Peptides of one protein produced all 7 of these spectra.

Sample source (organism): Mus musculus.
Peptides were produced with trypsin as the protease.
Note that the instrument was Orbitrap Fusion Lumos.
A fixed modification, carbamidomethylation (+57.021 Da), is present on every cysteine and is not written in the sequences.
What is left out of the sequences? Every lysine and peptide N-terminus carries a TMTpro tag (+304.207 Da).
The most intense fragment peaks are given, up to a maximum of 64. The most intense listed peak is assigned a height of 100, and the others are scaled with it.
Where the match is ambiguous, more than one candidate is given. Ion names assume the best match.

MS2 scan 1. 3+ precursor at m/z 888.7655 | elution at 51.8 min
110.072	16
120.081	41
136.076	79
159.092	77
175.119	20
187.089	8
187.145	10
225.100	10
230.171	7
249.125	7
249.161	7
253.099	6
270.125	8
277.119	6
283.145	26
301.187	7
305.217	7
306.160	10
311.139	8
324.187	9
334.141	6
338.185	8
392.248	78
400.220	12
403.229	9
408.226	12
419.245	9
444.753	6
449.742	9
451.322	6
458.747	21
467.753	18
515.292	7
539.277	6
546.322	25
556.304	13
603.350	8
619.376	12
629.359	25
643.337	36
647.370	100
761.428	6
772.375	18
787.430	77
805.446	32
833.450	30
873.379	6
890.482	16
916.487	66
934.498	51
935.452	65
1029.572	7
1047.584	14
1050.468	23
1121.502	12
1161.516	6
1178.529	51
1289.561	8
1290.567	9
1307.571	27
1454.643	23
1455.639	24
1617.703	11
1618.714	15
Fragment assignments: y1 at 175.12 | y2 at 306.16 | y3 at 419.25 | y4 at 556.30 | y5 at 643.34 | y6 at 772.38 | y8 at 1050.47 | y9 at 1121.50 | y10 at 1178.53 | y11 at 1307.57 | y12 at 1454.64 | y13 at 1617.70 | b1 at 392.25 | b3 at 546.32 | b4 at 647.37 | b5 at 833.45 | b6 at 934.50 | b7 at 1047.58 | y4-NH3 at 539.28 | y11-H2O at 1289.56 | b4-H2O at 629.36 | b6-H2O at 916.49 | b7-H2O at 1029.57 | a4 at 619.38 | internal-SH at 225.10 | internal-FE-CO at 249.13 | internal-FE at 277.12 | internal-YF-CO at 283.15 | internal-YF at 311.14 | internal-FEG at 334.14 | internal-SHL at 338.19 | immonium H at 110.07 | immonium F at 120.08 | immonium Y at 136.08 | immonium W at 159.09 | tag ion at 305.22 | y11-H2O isotope at 1290.57 | y12 isotope at 1455.64 | y13 isotope at 1618.71
Proposed sequence: SPGTWTIYFEGADYESHLMR - 0.99

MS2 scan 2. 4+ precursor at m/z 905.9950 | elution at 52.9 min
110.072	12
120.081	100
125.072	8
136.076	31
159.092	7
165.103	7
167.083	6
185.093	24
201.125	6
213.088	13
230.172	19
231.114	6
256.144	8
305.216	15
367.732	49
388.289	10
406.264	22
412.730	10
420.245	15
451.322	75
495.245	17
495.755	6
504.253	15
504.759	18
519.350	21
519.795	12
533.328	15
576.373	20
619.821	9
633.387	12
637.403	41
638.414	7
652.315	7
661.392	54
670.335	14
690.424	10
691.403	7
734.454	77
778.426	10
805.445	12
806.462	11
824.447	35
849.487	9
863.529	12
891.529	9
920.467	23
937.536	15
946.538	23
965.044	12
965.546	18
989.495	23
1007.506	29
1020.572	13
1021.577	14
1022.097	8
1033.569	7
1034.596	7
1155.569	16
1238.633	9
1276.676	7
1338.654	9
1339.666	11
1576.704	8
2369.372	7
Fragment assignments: y1 at 451.32 | y2 at 637.40 | y3 at 734.45 | y3++ at 367.73 | y4 at 849.49 | y5 at 946.54 | y6 at 1033.57 | b1 at 420.25 | b2 at 533.33 | b3 at 661.39 | b4 at 824.45 | b5 at 937.54 | b11++ at 965.04 | b6-H2O at 1020.57 | b10-H2O++ at 891.53 | a3 at 633.39 | internal-SP-H2O at 167.08 | internal-SP at 185.09 | internal-IS at 201.13 | internal-PD at 213.09 | internal-KEE at 691.40 | internal-SKEE at 778.43 | immonium Y at 136.08 | immonium W at 159.09 | tag ion at 305.22 | b11++ isotope at 965.55 | b6-H2O isotope at 1021.58
Proposed sequence: DLQYITISKEELSSGDSLSPDPWK - 0.99

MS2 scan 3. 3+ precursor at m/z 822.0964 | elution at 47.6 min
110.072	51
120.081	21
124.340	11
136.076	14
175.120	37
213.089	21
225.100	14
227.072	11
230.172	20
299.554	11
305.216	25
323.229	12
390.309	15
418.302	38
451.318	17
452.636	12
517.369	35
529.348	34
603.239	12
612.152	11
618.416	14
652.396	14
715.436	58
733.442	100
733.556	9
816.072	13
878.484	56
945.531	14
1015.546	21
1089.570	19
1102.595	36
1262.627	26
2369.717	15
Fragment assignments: y1 at 175.12 | y5 at 529.35 | y6 at 715.44 | y7 at 878.48 | y8 at 1015.55 | y9 at 1102.60 | y10 at 1262.63 | b1 at 418.30 | b2 at 517.37 | b3 at 618.42 | b4 at 733.44 | b6 at 945.53 | b8 at 1089.57 | a1 at 390.31 | internal-DP at 213.09 | internal-SH at 225.10 | immonium H at 110.07 | immonium Y at 136.08 | tag ion at 305.22
Proposed sequence: LVTDPDSGLCSHYWGAIIR - 0.99

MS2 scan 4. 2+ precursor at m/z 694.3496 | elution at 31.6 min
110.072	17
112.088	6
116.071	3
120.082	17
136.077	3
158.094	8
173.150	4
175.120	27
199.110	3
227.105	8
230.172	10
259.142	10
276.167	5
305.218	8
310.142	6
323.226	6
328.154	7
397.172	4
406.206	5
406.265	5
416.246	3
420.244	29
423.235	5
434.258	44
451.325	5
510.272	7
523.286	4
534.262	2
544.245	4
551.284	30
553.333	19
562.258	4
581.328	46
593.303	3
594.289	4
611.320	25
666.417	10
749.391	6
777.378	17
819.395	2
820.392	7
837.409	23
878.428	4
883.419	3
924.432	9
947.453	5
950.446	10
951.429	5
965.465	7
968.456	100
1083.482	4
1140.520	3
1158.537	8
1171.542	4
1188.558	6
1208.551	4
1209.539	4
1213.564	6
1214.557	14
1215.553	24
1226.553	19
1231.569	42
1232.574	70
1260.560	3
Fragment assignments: y1 at 175.12 | y2 at 276.17 | y3 at 423.24 | y4 at 510.27 | y5 at 611.32 | y7 at 837.41 | y8 at 968.46 | b1 at 420.24 | b2 at 551.28 | b4 at 777.38 | b5 at 878.43 | b6 at 965.47 | b8 at 1213.56 | y1-NH3 at 158.09 | y2-NH3 at 259.14 | y3-NH3 at 406.21 | y5-H2O at 593.30 | y5-NH3 at 594.29 | y7-H2O at 819.40 | y7-NH3 at 820.39 | y8-H2O at 950.45 | y8-NH3 at 951.43 | b6-H2O at 947.45 | a2 at 523.29 | internal-PE-CO at 199.11 | internal-PE at 227.11 | internal-PET-H2O at 310.14 | internal-PET at 328.15 | immonium R-NH3 at 112.09 | immonium F at 120.08 | tag ion at 305.22
Proposed sequence: DMPETSFTR - 0.99

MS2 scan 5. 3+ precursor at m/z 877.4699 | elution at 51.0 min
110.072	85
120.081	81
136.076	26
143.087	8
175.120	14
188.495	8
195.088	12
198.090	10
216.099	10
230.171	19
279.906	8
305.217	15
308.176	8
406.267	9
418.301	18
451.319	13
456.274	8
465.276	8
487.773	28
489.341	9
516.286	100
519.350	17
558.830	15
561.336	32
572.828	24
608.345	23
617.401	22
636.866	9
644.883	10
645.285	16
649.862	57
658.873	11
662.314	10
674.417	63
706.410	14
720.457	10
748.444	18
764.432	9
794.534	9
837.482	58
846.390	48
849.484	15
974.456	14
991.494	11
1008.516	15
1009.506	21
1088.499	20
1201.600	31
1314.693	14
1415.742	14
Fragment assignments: y1 at 175.12 | y5 at 662.31 | y7 at 846.39 | y8 at 974.46 | y9 at 1088.50 | y10 at 1201.60 | b3 at 561.34 | b4 at 674.42 | b5 at 837.48 | b6++ at 487.77 | b7++ at 516.29 | b8++ at 572.83 | b9++ at 608.35 | b10++ at 658.87 | y5-NH3 at 645.29 | b10-H2O++ at 649.86 | b11-H2O++ at 706.41 | internal-HG at 195.09 | internal-HGL at 308.18 | immonium H at 110.07 | immonium Y at 136.08 | tag ion at 305.22
Proposed sequence: QGAIYHGLATLLNQPSPMMQR - 0.99

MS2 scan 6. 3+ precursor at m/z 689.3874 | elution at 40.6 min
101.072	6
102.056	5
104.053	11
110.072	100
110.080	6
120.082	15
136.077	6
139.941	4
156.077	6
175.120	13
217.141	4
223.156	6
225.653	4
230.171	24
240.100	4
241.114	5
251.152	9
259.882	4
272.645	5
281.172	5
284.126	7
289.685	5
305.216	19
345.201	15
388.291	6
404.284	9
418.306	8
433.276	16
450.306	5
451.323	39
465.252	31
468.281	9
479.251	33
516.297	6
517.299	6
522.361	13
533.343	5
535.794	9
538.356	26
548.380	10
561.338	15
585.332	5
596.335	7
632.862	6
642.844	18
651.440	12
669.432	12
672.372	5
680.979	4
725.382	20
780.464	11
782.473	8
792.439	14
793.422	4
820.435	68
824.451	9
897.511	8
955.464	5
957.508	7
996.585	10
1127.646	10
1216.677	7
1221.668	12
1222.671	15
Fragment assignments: y1 at 451.32 | y2 at 538.36 | y3 at 651.44 | y4 at 782.47 | y5 at 897.51 | y6 at 996.59 | b1 at 433.28 | b2 at 561.34 | b4 at 820.44 | b5++ at 479.25 | b6++ at 535.79 | b7++ at 585.33 | b8++ at 642.84 | b3-NH3 at 672.37 | a2 at 533.34 | a4 at 792.44 | internal-HI-CO at 223.16 | internal-HI at 251.15 | internal-HIVD at 465.25 | immonium Q at 101.07 | immonium M at 104.05 | immonium H at 110.07 | tag ion at 305.22
Proposed sequence: QQQMHIVDMLSK - 0.99

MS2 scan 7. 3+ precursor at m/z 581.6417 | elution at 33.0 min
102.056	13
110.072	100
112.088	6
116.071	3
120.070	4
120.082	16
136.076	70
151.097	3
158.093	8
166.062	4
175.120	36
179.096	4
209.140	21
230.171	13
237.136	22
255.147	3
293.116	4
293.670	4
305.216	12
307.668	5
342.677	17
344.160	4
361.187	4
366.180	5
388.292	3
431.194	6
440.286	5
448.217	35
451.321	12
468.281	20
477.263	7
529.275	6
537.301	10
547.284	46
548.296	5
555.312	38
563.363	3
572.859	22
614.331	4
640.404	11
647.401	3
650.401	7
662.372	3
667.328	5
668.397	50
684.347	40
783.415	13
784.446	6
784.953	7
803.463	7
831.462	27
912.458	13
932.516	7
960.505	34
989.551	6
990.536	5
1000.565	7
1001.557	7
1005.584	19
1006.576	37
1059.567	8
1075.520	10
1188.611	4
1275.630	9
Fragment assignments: y1 at 175.12 | y3 at 361.19 | y4 at 448.22 | y5 at 547.28 | y6 at 684.35 | y6++ at 342.68 | y7 at 783.42 | y8 at 912.46 | y9 at 1075.52 | y10 at 1188.61 | y11 at 1275.63 | b1 at 468.28 | b2 at 555.31 | b3 at 668.40 | b4 at 831.46 | b5 at 960.51 | b6 at 1059.57 | y1-NH3 at 158.09 | y3-NH3 at 344.16 | y4-NH3 at 431.19 | y5-H2O at 529.28 | b2-H2O at 537.30 | a1 at 440.29 | a3 at 640.40 | a4 at 803.46 | a5 at 932.52 | internal-VH-CO at 209.14 | internal-VH at 237.14 | internal-YE at 293.12 | internal-EVH at 366.18 | immonium E at 102.06 | immonium H at 110.07 | immonium R-NH3 at 112.09 | immonium Y at 136.08 | tag ion at 305.22
Proposed sequence: YSLYEVHVSGER - 0.99

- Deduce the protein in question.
  Afadin (Afdn, Q9QZQ1).